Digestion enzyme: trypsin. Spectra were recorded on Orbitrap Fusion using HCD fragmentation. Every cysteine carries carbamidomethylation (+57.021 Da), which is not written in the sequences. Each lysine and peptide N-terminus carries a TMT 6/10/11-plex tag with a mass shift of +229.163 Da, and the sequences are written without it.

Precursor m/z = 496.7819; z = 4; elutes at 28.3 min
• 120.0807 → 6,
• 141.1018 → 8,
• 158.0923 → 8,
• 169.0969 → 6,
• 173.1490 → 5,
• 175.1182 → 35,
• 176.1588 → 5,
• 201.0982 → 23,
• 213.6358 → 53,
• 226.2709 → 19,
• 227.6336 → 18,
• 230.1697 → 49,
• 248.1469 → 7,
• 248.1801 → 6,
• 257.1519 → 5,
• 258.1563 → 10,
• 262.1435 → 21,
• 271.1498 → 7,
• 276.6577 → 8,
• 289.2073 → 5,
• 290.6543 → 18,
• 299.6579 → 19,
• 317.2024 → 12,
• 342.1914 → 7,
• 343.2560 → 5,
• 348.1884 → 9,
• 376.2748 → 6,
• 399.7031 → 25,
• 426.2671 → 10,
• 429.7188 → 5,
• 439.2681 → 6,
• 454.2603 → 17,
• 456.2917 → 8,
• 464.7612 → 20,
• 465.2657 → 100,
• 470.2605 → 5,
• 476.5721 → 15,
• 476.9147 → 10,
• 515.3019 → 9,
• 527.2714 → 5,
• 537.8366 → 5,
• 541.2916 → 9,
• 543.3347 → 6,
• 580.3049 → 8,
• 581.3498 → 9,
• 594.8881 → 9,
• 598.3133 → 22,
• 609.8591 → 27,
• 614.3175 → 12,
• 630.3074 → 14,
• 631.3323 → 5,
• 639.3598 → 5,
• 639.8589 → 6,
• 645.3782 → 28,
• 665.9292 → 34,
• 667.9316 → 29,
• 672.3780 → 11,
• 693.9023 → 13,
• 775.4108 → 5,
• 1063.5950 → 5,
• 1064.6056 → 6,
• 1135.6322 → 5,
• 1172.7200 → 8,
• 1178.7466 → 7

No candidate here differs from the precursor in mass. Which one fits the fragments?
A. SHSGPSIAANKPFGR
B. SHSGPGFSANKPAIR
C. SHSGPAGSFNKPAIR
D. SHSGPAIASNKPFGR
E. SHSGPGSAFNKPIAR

C, sequence SHSGPAGSFNKPAIR.

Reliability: 99%
Assigned peaks: immonium F at 120.08, y1-NH3 at 158.09, y1 at 175.12, b2++ at 227.63, tag ion at 230.17, b3-H2O++ at 262.14, b3++ at 271.15, a1 at 289.21, b4-H2O++ at 290.65, b4++ at 299.66, b1 at 317.20, b5++ at 348.19, a2 at 426.27, y4-NH3 at 439.27, b2 at 454.26, y4 at 456.29, y7++ at 537.84, b3 at 541.29, b4-H2O at 580.30, y8++ at 581.35, b4 at 598.31, y9++ at 609.86, y10++ at 645.38, y11++ at 693.90